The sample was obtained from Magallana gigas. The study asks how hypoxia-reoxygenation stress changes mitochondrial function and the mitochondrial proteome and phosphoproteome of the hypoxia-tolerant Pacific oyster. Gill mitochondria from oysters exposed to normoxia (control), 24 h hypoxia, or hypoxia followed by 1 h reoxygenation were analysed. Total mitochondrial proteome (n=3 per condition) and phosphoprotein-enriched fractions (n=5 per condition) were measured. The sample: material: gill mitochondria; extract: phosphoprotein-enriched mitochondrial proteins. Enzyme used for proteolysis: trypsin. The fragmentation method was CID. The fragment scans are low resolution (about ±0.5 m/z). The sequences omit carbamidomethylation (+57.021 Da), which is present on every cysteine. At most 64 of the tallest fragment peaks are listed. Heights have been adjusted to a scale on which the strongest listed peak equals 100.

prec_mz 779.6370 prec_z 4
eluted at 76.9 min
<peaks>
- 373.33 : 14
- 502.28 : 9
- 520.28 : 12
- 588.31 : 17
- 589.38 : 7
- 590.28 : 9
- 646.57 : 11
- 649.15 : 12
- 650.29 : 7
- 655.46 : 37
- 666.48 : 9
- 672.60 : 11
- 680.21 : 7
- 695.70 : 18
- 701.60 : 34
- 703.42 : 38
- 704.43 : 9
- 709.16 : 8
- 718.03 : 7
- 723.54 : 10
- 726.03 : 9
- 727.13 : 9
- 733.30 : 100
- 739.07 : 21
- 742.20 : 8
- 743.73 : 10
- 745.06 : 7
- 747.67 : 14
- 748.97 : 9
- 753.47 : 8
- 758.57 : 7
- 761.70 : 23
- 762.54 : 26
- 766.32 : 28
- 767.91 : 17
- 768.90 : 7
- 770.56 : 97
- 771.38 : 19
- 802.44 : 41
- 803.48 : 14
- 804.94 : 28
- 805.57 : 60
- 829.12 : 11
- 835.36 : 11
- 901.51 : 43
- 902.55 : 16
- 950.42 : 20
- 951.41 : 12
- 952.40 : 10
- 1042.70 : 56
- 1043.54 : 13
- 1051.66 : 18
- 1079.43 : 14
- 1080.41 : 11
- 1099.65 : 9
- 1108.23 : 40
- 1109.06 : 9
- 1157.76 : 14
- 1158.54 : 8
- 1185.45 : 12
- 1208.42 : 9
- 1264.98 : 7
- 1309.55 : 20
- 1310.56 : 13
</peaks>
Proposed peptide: ALLEAQHHPVSATSVDQDDSIVVDPQSTR, probability 0.90
Mods: none
Molecular formula: C131H211N39O49
Mass error: -0.9 ppm
Backbone bonds with an ion: 9 of 28
Protein match: Dystrophin (CGI_10026650, K1S5H9)
Taxon: Magallana gigas
Precursor neutral mass: 3114.519 Da
Order taken from the database: A1-A5, Q6-D16, Q17-D18, P25-R29
Annotated peaks:
- y5, 588.31
- y5 iso1, 589.38
- y12++ or b19-H2O+++, 666.48
- b19+++, 672.60
- b20+++, 701.60
- y6, 703.42
- y6 iso1, 704.43
- b15-H2O++, 762.54
- y7, 802.44
- y7 iso1, 803.48
- b23+++, 805.57
- b16++, 829.12
- y8, 901.51
- y8 iso1, 902.55
- b18++, 950.42
- b20-H2O++, 1042.70
- b21++, 1108.23
- b22++, 1157.76
- b24++, 1264.98
- y24++, 1309.55